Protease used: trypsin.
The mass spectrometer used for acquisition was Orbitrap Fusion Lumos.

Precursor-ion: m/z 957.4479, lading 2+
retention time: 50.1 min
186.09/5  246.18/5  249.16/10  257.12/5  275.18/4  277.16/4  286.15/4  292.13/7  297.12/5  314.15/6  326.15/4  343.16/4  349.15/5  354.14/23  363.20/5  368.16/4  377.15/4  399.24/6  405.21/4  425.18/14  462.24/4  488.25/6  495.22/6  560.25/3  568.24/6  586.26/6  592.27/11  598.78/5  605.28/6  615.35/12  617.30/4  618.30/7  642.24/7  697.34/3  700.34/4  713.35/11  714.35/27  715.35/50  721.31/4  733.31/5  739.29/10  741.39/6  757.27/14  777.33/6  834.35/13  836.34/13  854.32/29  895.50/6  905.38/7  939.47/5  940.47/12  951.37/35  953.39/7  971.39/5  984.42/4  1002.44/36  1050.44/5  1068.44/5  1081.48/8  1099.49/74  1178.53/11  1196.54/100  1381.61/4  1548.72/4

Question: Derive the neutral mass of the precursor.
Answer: By the relation M = (m/z − 1.00728) × 2, M is 1912.881 Da.

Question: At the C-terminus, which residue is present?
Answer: Lysine, i.e. K.

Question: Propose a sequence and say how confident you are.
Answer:
- LYQGAGGAPPPAGGDEDDVK [confident, 99%]

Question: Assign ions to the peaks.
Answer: 246.18 [y2 +VK]; 605.28 [y5 +EDD]; 777.33 [y7 +GD]; 834.35 [y8 +G]; 905.38 [y9 +A]; 1002.44 [y10 +P]; 1099.49 [y11 +P]; 1196.54 [y12 +P]; 598.78 [y12++]; 277.16 [b2 +LY]; 405.21 [b3 +Q]; 462.24 [b4 +G]; 984.42 [y10-H2O]; 1081.48 [y11-H2O]; 1178.53 [y12-H2O]; 700.34 [b8-H2O]; 249.16 [a2]; 186.09 [internal-QG]; 257.12 [internal-QGA]; 292.13 [internal-YQ]; 314.15 [internal-QGAG]; 349.15 [internal-YQG]; 363.20 [internal-APPP]; 495.22 [internal-PPAGGD]